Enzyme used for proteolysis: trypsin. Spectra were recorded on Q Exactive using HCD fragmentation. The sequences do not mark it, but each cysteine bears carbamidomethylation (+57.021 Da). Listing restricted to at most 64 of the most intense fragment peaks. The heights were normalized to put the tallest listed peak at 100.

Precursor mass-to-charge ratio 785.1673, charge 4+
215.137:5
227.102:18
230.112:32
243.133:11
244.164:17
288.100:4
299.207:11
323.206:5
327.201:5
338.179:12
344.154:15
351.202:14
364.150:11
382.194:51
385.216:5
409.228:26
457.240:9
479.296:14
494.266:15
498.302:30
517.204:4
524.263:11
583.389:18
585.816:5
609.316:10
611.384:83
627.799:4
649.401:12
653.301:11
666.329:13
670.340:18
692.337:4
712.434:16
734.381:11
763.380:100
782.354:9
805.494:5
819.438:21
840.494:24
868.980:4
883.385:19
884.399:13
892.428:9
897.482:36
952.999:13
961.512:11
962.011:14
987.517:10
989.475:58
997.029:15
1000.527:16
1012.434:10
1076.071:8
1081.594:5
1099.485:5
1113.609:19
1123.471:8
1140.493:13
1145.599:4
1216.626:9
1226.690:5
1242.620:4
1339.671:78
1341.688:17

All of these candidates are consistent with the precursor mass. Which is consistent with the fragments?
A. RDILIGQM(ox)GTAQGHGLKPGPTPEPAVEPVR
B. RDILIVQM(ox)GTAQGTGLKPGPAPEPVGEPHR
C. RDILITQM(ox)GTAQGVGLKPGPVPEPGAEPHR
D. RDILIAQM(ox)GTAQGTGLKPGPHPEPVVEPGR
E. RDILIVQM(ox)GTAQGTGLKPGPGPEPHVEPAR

Candidate C.

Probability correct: 99%
Ion assignments: 215.137 (int IT), 227.102 (int PE), 230.112 (int TQ), 299.207 (int GLK), 327.201 (int GVGL), 351.202 (int PGPV), 382.194 (y7 2+), 385.216 (b3), 409.228 (y3), 494.266 (b8 2+), 498.302 (b4), 583.389 (a5), 609.316 (y5), 611.384 (b5), 666.329 (y6), 670.340 (y13 2+), 712.434 (b6), 734.381 (y14 2+), 763.380 (y7), 819.438 (y16 2+), 840.494 (b7), 868.980 (y17 2+), 892.428 (y8), 897.482 (y18 2+), 952.999 (y19-NH3 2+), 961.512 (y19 2+), 962.011 (y19 2+ M+1), 987.517 (b8), 989.475 (y9), 997.029 (y20 2+), 1076.071 (y22 2+), 1081.594 (b10-CH4SO), 1145.599 (b10), 1216.626 (b11), 1242.620 (y12), 1339.671 (y13)
Likely interfering peptide: NTQIIIQEESGIPK, 2+, precursor 785.43. Ions: 244.164 (y2), 344.154 (b3), 457.240 (b4), 1000.527 (y9), 1113.609 (y10), 1226.690 (y11)